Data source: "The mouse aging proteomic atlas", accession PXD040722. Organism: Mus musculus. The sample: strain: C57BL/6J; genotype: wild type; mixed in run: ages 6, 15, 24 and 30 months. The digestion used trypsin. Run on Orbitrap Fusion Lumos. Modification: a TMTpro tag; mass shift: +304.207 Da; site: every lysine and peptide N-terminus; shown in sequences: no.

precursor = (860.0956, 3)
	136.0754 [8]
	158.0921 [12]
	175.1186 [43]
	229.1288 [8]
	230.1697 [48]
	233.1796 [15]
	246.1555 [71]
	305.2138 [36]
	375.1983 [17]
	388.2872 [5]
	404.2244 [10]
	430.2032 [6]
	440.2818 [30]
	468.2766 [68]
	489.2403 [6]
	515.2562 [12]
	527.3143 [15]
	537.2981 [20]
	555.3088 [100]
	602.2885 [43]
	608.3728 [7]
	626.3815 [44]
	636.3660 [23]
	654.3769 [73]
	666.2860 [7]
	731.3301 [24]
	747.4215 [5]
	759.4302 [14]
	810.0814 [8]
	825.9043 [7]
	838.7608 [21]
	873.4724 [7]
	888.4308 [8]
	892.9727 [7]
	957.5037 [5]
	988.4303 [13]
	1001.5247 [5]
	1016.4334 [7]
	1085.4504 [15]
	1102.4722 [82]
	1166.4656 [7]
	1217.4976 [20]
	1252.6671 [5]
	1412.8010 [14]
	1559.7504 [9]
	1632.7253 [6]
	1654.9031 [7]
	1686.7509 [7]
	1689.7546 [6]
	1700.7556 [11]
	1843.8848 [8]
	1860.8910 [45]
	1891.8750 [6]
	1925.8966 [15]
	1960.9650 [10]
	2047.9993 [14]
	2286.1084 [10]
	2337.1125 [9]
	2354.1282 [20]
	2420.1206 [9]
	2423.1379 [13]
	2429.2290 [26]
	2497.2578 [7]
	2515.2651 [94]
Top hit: YSVPNKDNQEESGM[Oxidation]EAR - high
Modifications: oxidation on M14
Calculated monoisotopic mass: 2577.2626 Da
Precursor mass error: +0.9 ppm
Matched intensity: 67%
Backbone bonds with an ion: 9 of 16
Source protein: CAAX prenyl protease 1 homolog (Zmpste24, Q80W54)
Position in protein: 287-303
Cleavage: one end was not made by the enzyme
Stretches of unproven order: P4-D7, N8-Q9, S12-M14
Fragment ions: y1 175.12, y2 246.16, y3 375.20, y6 666.29, y10 1166.47, b1 468.28, b2 555.31, b3 654.38, b7 1412.80, b9 1654.90, y1-NH3 158.09, y2-NH3 229.13, y5-CH4SO 515.26, y6-CH4SO 602.29, y7-CH4SO 731.33, y9-CH4SO 988.43, y10-CH4SO 1102.47, y11-CH4SO 1217.50, y14-CH4SO 1860.89, b2-H2O 537.30, b3-H2O 636.37, a1 440.28, a2 527.31, a3 626.38, precursor-CH4SO^3 838.76, internal PNKD 759.43, internal PNKDN 873.47, internal PNKDNQ 1001.52, immonium Y 136.08, intact tag 305.21